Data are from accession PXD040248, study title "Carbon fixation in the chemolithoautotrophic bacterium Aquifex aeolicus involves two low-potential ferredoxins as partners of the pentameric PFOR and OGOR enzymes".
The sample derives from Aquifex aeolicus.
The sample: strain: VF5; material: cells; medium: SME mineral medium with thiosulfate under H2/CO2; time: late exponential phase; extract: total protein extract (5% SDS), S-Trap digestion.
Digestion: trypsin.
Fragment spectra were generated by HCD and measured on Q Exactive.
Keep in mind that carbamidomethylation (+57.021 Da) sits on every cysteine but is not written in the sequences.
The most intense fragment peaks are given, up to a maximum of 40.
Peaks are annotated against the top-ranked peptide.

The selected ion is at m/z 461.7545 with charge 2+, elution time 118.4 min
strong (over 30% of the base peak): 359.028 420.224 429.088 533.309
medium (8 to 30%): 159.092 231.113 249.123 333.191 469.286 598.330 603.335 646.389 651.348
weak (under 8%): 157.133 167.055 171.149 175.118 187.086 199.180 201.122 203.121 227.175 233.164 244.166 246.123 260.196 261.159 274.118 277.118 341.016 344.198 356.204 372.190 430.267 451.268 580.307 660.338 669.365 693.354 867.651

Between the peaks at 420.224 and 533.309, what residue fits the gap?
The two peaks differ by 113.085; this matches leucine or isoleucine (L/I), residue mass 113.084.

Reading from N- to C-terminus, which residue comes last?
Lysine (K).

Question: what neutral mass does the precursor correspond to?
921.494 Da, where the mass equals 2 times (m/z − 1.00728).

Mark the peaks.
333.191 y2
420.224 y3
533.309 y4
646.389 y5
277.118 b2
372.190 b3-H2O
249.123 a2
159.092 imm. W

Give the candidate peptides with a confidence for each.
EFILSWK - firm, 99%